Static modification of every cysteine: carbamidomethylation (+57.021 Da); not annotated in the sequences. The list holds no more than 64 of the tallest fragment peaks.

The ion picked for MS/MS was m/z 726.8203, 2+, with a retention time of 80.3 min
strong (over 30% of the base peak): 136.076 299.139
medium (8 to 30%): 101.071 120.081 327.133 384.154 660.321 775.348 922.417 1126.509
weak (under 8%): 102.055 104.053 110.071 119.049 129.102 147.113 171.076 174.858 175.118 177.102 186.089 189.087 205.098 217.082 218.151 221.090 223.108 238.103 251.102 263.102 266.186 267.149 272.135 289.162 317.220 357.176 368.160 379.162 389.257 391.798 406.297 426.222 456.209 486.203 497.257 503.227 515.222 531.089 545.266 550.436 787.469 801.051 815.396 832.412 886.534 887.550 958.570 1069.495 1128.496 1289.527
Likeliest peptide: YYGFFDYAHNR
Confidence: confident, 99%
Competing matches: none
Elemental formula: C70H85N17O18 | Backbone bonds with an ion: 9 of 10 | Neutral mass: 1451.626 Da | Order not fixed by the main ion series: none
Peak annotations: immonium H (110.071), immonium F (120.081), immonium Y (136.076), y_1 (175.118), int. GF-CO (177.102), int. GF (205.098), int. YG (221.090), int. FD (263.102), y_2-NH3 (272.135), y_2 (289.162), a_2 (299.139), b_2 (327.133), int. YGF (368.160), b_3 (384.154), y_3 (426.222), y_4 (497.257), y_5 (660.321), y_6 (775.348), y_7 (922.417), y_8 (1069.495), y_9 (1126.509)

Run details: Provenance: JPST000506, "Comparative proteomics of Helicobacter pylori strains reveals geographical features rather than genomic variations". Conditions of this sample: organism: Helicobacter pylori. The enzyme used for digestion was trypsin.